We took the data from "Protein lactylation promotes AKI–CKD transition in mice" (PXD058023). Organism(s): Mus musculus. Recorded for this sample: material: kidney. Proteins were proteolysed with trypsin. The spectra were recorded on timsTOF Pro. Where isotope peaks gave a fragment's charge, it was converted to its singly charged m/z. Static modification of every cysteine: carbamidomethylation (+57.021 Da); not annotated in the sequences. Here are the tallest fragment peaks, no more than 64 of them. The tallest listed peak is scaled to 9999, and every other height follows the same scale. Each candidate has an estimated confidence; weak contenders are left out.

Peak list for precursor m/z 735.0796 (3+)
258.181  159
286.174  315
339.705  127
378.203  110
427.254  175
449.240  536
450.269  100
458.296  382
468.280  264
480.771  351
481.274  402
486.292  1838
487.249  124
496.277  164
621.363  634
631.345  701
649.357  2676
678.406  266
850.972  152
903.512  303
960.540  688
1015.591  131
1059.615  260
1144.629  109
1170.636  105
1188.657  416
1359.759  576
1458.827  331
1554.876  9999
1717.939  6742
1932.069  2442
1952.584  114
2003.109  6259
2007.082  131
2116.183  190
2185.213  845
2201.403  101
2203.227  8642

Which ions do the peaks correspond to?
258.181,int. AK[hydroxyisobutyryl]-CO
286.174,int. AK[hydroxyisobutyryl]
339.705,y6++
378.203,int. K[hydroxyisobutyryl]Y
449.240,int. AK[hydroxyisobutyryl]Y
458.296,a4
468.280,b4-H2O
480.771,y9++
481.274,y9++ isotope
486.292,b4
496.277,int. PVGIE
621.363,a5
631.345,b5-H2O
649.357,b5
678.406,y6
850.972,y16-NH3++
903.512,y8
960.540,y9
1015.591,b9
1059.615,y10
1144.629,b10
1170.636,y11-H2O
1188.657,y11
1554.876,y15
1717.939,y16
1932.069,y17
2003.109,y18
2116.183,y19
2203.227,precursor

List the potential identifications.
SIAK[hydroxyisobutyryl]YPVGIEVGPQPHGVLR, 0.90

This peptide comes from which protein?
Aspartoacylase (Aspa, Q8R3P0), residues 168 to 187.

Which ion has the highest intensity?
m/z 1554.876 is labelled y15, which refers to the last 15 residues (PVGIEVGPQPHGVLR), charge 1+.

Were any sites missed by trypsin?
No, none.